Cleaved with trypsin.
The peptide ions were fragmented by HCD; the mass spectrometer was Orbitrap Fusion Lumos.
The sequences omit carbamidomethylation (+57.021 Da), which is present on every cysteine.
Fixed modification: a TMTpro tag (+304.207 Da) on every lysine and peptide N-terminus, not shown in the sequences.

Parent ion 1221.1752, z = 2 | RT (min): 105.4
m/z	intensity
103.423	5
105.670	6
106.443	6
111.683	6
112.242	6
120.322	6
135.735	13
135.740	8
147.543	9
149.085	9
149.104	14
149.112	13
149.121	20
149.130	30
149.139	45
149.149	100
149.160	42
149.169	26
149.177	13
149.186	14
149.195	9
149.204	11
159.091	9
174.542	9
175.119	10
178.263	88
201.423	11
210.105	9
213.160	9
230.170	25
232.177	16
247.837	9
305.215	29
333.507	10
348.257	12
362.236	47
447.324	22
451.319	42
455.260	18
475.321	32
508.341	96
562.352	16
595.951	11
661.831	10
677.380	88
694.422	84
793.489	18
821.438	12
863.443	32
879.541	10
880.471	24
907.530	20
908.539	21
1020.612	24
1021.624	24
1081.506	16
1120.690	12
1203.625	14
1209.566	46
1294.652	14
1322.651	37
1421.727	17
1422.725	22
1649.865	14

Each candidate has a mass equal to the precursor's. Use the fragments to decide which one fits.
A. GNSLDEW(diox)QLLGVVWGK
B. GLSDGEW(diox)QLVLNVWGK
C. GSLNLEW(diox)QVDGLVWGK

Answer: B
A count of matched b and y ions gives 5 for A, 15 for B and 6 for C.

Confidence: fairly high, 90%
Annotated peaks:
- y1, 451.32
- y2, 508.34
- y3, 694.42
- y4, 793.49
- y5, 907.53
- y6, 1020.61
- b1, 362.24
- b2, 475.32
- b3, 562.35
- b4, 677.38
- b6, 863.44
- b7, 1081.51
- b8, 1209.57
- b9, 1322.65
- b10, 1421.73
- a2, 447.32
- a9, 1294.65
- int LV, 213.16
- immonium W, 159.09
- cleaved tag, 305.22
- y5 13C, 908.54
- y6 13C, 1021.62
- b10 13C, 1422.73